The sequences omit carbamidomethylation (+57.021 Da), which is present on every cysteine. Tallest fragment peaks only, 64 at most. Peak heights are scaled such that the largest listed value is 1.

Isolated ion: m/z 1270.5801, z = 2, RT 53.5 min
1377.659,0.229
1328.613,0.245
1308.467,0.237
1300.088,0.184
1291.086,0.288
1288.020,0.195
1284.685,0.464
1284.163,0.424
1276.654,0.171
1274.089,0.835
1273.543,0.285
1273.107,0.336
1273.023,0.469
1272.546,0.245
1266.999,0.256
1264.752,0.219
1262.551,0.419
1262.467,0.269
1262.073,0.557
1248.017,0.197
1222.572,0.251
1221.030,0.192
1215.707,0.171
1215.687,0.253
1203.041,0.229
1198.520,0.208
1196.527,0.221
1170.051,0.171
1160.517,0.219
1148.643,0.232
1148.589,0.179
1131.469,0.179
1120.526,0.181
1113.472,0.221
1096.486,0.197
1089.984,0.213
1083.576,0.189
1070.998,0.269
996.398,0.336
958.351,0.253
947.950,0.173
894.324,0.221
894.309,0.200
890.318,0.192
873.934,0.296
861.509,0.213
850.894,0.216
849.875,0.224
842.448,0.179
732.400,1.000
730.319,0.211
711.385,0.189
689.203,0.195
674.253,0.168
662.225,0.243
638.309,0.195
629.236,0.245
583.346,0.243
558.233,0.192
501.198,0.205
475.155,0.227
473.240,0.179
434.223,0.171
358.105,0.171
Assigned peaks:
732.400,y6
1215.687,y10
629.236,b6-H2O
1262.073,parent-NH3^2+
Call: STDVDEMDTSEDNLQKPNIFNK (60%); anything else (40%)
Neutral mass: 2539.146 Da

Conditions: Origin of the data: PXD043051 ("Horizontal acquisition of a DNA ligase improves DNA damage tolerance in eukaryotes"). The sample under study is from Adineta vaga. For digestion, trypsin was used. Analysis was carried out on timsTOF Pro.